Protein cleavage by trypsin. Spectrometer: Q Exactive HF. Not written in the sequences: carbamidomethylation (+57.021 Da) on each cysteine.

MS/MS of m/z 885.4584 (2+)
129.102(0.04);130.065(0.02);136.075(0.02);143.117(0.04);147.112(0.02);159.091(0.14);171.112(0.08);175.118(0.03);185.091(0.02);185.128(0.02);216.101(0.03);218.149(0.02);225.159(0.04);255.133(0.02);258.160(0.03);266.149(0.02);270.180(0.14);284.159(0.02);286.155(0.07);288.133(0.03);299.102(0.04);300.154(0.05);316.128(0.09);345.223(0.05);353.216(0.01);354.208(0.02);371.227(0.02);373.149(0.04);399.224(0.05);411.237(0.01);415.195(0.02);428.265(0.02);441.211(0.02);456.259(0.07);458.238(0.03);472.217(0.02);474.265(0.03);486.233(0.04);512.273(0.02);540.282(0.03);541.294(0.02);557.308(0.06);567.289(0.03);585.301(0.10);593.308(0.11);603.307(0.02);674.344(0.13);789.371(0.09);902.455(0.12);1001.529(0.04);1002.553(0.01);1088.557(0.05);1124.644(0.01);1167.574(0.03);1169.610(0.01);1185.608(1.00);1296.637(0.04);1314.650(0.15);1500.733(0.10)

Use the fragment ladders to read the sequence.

The 2+ precursor at m/z 885.4584 corresponds to a neutral mass of 1768.902 Da.

Reading the y ions from the C-terminus, with water plus a proton (19.018) as the start:
y1 175.118: +156.100 = R
y3 345.223: +170.105 = a mass that would fit A + V, or G + L/I
y4 474.265: +129.042 = E
y5 603.307: +129.042 = E
y6 674.344: +71.037 = A
y7 789.371: +115.027 = D
y8 902.455: +113.084 = L/I
y9 1001.529: +99.074 = V
y10 1088.557: +87.028 = S
y11 1185.608: +97.051 = P
y12 1314.650: +129.042 = E
y13 1500.733: +186.083 = W
The last y ion falls 269.18 short of MH+, which corresponds to a mass that would fit L/I + R

b ladder from the N-terminus, baseline proton = 1.007:
b2 171.112: +170.105 = a mass that would fit A + V, or G + L/I
b3 270.180: +99.068 = V
b4 456.259: +186.079 = W
b5 585.301: +129.042 = E
b? 1296.637: +711.336 = an unread stretch

These singly charged ions give only part of the sequence: [gap 170.105]VWEPSVLDAEE[gap 170.105]R. L is written for L/I.

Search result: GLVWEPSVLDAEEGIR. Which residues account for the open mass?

170.105 = GL (calculated 170.106)
170.105 = GI (calculated 170.106)
The peptide's calculated mass is 1768.900 Da.

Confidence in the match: 99%
Annotation: 175.118 is y1 | 345.223 is y3 | 474.265 is y4 | 603.307 is y5 | 674.344 is y6 | 789.371 is y7 | 902.455 is y8 | 1001.529 is y9 | 1088.557 is y10 | 1185.608 is y11 | 593.308 is y11^2 | 1314.650 is y12 | 1500.733 is y13 | 171.112 is b2 | 270.180 is b3 | 456.259 is b4 | 585.301 is b5 | 1296.637 is b12 | 567.289 is b5-18 | 143.117 is a2 | 428.265 is a4 | 557.308 is a5 | 185.091 is internal-PS | 258.160 is internal-VW-28 | 266.149 is internal-PSV-18 | 284.159 is internal-PSV | 286.155 is internal-VW | 288.133 is internal-WE-28 | 300.154 is internal-LDA | 316.128 is internal-WE | 399.224 is internal-VLDA | 415.195 is internal-VWE | 512.273 is internal-PSVLD | 159.091 is W immonium